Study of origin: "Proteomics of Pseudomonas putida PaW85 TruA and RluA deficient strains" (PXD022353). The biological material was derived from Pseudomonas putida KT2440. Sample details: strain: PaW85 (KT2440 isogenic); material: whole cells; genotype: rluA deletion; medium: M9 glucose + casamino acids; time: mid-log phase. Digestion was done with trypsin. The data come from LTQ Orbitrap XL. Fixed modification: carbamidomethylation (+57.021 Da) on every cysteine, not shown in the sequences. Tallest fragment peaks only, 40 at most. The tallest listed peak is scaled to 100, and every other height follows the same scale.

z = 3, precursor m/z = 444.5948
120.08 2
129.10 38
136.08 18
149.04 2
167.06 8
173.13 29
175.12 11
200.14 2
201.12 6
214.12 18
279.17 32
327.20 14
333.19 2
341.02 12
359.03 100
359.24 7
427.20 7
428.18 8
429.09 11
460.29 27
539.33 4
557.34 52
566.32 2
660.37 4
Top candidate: VNILYTAPTAIR (confidence 99%)
Modifications: none
Monoisotopic mass: 1330.7609 Da
Explained intensity: 44%
Backbone bonds with an ion: 6 of 11
From protein: Acetyl-coenzyme A synthetase 1 (acsA1, Q88EH6)
Residues: 351-362
Neutral mass: 1330.763 Da
Stretches of unproven order: V1-N2, L4-A7, A10-I11
Annotated peaks:
120.08 2 none
129.10 38 none
136.08 18 imm Y
149.04 2 none
167.06 8 none
173.13 29 none
175.12 11 y1
200.14 2 none
201.12 6 none
214.12 18 b2
279.17 32 y5++
327.20 14 b3
333.19 2 none
341.02 12 none
359.03 100 none
359.24 7 y3
427.20 7 none
428.18 8 none
429.09 11 none
460.29 27 y4
539.33 4 y5-H2O
557.34 52 y5
566.32 2 none
660.37 4 none